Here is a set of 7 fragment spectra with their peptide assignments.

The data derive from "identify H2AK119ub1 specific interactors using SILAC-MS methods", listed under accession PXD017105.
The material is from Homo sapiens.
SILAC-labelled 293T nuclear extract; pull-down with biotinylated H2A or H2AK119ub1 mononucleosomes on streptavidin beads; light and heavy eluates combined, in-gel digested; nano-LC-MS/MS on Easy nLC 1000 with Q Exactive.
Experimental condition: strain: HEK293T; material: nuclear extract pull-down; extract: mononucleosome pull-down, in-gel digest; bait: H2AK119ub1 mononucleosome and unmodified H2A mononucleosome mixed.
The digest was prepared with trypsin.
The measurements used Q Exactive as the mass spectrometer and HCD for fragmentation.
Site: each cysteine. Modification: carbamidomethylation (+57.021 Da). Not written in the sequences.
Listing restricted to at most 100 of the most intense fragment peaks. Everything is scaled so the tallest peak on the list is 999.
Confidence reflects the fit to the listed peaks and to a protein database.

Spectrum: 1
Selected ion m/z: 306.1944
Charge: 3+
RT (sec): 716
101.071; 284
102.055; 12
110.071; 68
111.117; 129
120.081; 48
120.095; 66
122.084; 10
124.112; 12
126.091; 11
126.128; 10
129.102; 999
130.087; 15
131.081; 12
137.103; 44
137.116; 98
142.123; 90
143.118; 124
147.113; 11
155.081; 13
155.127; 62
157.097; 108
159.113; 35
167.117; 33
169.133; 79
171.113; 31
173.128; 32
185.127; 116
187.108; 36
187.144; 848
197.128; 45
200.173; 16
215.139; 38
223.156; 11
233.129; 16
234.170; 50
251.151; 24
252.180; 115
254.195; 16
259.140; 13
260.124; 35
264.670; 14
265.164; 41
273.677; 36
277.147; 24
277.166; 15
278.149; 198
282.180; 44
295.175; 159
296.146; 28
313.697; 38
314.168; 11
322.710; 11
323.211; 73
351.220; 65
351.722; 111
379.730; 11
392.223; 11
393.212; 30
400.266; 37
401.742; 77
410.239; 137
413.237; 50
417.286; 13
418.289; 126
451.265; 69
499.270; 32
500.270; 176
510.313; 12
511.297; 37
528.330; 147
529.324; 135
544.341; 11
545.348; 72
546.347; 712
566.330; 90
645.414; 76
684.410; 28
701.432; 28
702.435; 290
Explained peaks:
155.127: y1
252.180: y2
418.289: y3
546.347: y4
273.677: y4^2
645.414: y5
323.211: y5^2
702.435: y6
351.722: y6^2
215.139: b2
137.116: y1-18
234.170: y2-18
529.324: y4-17
265.164: y4-17^2
197.128: b2-18
187.144: a2
451.265: int. GVQR[+10.0083]
101.071: imm Q
Plausible peptides:
#1 TLGVQR[+10.0083]PK[+8.0142] | very high, 99%

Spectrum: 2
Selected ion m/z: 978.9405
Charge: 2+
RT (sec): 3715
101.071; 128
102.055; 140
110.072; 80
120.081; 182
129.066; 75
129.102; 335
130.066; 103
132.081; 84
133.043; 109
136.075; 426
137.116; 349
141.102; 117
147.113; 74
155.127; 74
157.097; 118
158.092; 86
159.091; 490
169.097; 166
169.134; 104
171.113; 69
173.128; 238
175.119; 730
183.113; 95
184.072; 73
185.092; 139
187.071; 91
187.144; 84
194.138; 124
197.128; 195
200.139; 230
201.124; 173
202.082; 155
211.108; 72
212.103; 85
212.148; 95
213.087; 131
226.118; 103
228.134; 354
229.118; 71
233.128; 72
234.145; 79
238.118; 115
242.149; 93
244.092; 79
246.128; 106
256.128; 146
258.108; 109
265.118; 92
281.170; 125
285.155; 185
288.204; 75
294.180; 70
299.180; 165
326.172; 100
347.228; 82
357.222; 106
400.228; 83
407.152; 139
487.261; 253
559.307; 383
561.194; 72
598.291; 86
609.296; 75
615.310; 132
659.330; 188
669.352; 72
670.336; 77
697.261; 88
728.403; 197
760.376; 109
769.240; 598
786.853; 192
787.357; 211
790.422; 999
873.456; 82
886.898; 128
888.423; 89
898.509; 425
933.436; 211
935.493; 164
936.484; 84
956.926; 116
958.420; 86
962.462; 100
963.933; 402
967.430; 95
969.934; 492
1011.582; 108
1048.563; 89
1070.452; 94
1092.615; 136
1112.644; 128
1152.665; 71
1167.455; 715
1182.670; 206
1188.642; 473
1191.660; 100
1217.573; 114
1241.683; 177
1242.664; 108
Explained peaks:
175.119: y1
288.204: y2
790.422: y6
962.462: y8
1188.642: y10
886.898: y15^2
185.092: b2
256.128: b3
407.152: b4
769.240: b7
1167.455: b11
158.092: y1-17
659.330: y5-18
888.423: y7-17
238.118: b3-18
157.097: a2
228.134: a3
969.934: p-18^2
101.071: imm Q
133.043: imm C(cam)
Plausible peptides:
#1 SPAESCDLLGDIQTCIR, carrying a sodium ion in place of a proton (+21.982 Da) at an undetermined site | high, 90%

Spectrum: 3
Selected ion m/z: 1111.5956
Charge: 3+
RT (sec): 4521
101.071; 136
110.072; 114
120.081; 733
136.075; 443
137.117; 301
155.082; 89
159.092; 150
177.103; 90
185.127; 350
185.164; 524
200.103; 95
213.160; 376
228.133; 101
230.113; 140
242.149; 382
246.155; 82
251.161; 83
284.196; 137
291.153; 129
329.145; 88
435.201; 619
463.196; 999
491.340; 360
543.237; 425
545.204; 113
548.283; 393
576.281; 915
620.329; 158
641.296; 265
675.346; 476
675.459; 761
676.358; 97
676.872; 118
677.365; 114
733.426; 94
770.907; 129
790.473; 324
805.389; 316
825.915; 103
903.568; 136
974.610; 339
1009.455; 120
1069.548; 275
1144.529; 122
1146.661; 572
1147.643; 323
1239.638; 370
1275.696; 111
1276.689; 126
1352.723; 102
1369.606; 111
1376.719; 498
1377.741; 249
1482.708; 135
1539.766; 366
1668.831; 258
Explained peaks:
185.127: y1
491.340: y4
675.459: y6
790.473: y7
903.568: y8
974.610: y9
1146.661: y11
1275.696: y12
1376.719: y13
1668.831: y15
213.160: b2
1069.548: b9
1239.638: b11
620.329: b11^2
1352.723: b12
676.872: b12^2
733.426: b13^2
825.915: y15-18^2
185.164: a2
242.149: int. ALG
284.196: int. LGL
329.145: int. QAE
101.071: imm Q
136.075: imm Y
159.092: imm W
1276.689: y12 M+1
Plausible peptides:
#1 IVGNK[+8.0142]WEAYLGLLQAEYTEGDALDALGLK[+8.0142]R[+10.0083] | high, 90%

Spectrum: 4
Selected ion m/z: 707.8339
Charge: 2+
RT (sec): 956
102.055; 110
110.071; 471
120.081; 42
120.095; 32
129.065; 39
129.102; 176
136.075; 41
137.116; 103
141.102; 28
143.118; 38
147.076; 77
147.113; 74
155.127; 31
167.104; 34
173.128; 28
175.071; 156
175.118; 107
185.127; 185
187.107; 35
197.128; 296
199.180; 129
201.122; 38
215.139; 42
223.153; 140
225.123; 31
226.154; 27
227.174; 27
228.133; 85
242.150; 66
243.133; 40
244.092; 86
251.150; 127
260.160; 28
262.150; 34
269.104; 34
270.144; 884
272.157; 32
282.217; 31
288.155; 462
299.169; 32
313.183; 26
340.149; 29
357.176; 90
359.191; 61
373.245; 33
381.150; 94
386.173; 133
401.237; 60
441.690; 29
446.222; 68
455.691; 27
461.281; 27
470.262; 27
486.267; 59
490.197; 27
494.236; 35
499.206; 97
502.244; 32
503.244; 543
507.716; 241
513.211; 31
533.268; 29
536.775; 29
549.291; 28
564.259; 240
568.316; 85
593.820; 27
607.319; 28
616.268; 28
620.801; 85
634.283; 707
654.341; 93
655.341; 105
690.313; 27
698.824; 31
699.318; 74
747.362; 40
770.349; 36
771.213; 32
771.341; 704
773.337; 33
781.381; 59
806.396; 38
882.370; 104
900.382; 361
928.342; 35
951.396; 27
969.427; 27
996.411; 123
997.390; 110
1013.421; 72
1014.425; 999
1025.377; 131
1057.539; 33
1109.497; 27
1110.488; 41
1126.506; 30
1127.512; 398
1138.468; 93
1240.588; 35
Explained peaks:
185.127: y1
272.157: y2
359.191: y3
446.222: y4
503.244: y5
634.283: y6
771.341: y7
386.173: y7^2
900.382: y8
1014.425: y9
507.716: y9^2
1127.512: y10
564.259: y10^2
1240.588: y11
620.801: y11^2
175.071: b2
288.155: b3
401.237: b4
781.381: b7
616.268: y6-18
882.370: y8-18
441.690: y8-18^2
996.411: y9-18
997.390: y9-17
499.206: y9-17^2
1109.497: y10-18
1110.488: y10-17
270.144: b3-18
147.076: a2
260.160: a3
373.245: a4
698.824: p-18^2
699.318: p-17^2
173.128: int. SI-28
199.180: int. II-28
201.122: int. SI
227.174: int. II
228.133: int. IN
244.092: int. NE
269.104: int. HM
357.176: int. INE
381.150: int. NEH
470.262: int. IINE
494.236: int. INEH
102.055: imm E
110.071: imm H
Plausible peptides:
#1 SSIINEHMGSSSR[+10.0083] | very high, 99%

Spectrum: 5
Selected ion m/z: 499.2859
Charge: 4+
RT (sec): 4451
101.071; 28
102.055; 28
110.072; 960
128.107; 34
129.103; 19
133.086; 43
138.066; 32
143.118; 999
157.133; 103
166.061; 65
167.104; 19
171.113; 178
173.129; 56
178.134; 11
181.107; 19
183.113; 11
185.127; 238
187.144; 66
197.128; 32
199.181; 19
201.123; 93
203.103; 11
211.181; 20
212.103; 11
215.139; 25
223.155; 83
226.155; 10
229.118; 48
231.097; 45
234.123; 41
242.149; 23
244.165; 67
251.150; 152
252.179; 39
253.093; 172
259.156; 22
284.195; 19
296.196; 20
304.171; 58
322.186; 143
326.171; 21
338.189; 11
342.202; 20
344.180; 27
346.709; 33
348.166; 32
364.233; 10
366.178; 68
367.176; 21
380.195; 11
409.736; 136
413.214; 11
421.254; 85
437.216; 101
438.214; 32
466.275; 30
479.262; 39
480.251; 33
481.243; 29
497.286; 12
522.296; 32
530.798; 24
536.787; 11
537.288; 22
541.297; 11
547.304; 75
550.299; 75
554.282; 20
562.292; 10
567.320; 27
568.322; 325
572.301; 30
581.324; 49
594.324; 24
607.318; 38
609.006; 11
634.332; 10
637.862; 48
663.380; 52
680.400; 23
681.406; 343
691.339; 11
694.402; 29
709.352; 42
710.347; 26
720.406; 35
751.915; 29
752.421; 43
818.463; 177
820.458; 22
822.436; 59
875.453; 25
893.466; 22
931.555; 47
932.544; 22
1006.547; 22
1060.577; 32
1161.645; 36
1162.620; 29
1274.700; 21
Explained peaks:
185.127: y1
322.186: y2
421.254: y3
568.322: y4
681.406: y5
818.463: y6
409.736: y6^2
931.555: y7
466.275: y7^2
1060.577: y8
530.798: y8^2
1161.645: y9
581.324: y9^2
637.862: y10^2
694.402: y11^2
751.915: y12^2
820.458: y13^2
547.304: y13^3
171.113: b2
242.149: b3
607.318: b6
720.406: b7
522.296: y8-17^2
143.118: a2
187.144: int. LT-28
197.128: int. LT-18
201.123: int. DI-28
203.103: int. TE-28
215.139: int. LT
223.155: int. LH-28
229.118: int. DI
231.097: int. TE
251.150: int. LH
253.093: int. HD
326.171: int. LTE-18
342.202: int. DIL
344.180: int. LTE
364.233: int. IHL
366.178: int. LHD
380.195: int. EIH
437.216: int. ALHD
479.262: int. LHDI
481.243: int. TEIH
497.286: int. HLFV
102.055: imm E
110.072: imm H
752.421: y12^2 M+1
Plausible peptides:
#1 GLALHDILTEIHLFVHR[+10.0083] | very high, 99%

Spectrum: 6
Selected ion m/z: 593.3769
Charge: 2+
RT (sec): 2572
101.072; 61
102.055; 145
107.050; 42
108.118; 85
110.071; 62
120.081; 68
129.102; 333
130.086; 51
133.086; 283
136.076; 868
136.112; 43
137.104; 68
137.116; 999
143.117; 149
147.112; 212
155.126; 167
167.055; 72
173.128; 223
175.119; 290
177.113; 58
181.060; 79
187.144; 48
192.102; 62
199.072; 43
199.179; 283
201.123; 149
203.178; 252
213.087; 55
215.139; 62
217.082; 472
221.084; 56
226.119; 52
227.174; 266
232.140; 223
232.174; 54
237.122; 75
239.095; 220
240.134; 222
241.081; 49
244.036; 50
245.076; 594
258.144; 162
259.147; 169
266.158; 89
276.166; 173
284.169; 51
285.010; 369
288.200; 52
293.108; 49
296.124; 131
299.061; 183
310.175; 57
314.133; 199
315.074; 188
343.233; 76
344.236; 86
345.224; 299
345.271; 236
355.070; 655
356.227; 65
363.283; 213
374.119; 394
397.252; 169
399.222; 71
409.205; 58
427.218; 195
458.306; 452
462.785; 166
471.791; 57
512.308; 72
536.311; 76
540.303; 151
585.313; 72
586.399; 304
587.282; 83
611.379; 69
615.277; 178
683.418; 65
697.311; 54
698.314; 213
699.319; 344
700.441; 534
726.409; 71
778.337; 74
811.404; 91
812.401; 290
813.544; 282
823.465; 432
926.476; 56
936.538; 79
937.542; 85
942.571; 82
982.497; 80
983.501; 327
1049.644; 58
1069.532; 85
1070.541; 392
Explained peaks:
155.126: y1
284.169: y2
397.252: y3
611.379: y5
726.409: y6
823.465: y7
936.538: y8
1049.644: y9
363.283: b3
137.116: y1-18
266.158: y2-18
345.271: b3-18
102.055: imm E
937.542: y8 M+1
Plausible peptides:
#1 K[+8.0142]LLPDTILEK[+8.0142] | high, 90%

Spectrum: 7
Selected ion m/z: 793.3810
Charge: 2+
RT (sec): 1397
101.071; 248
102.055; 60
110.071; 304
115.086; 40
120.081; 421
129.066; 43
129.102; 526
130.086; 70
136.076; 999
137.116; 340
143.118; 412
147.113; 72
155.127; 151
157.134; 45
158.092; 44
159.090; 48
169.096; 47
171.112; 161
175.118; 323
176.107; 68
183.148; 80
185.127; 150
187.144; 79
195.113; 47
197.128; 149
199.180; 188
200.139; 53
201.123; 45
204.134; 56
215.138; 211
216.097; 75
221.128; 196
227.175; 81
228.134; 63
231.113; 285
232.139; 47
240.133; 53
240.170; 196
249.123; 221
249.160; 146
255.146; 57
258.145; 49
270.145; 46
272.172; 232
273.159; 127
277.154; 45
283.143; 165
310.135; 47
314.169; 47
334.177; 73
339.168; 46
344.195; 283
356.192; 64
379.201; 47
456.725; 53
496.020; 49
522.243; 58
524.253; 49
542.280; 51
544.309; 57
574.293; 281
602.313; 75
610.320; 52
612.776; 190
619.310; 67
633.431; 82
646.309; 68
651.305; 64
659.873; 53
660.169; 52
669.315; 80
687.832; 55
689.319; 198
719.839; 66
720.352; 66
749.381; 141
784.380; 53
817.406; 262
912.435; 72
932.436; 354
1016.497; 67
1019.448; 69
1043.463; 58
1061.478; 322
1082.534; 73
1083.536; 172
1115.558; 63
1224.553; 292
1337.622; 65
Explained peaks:
175.118: y1
272.172: y2
574.293: y5
689.319: y6
817.406: y7
932.436: y8
1061.478: y9
1224.553: y10
612.776: y10^2
1337.622: y11
669.315: y11^2
719.839: y12^2
249.123: b2
158.092: y1-17
255.146: y2-17
1043.463: y9-18
522.243: y9-18^2
231.113: b2-18
344.195: b3-18
221.128: a2
784.380: p-18^2
187.144: int. TL-28
197.128: int. TL-18
215.138: int. TL
216.097: int. TN
249.160: int. LY-28
277.154: int. LY
102.055: imm E
120.081: imm F
136.076: imm Y
Plausible peptides:
#1 FTLYEN[+0.9840]KDSTNPR | very high, 99%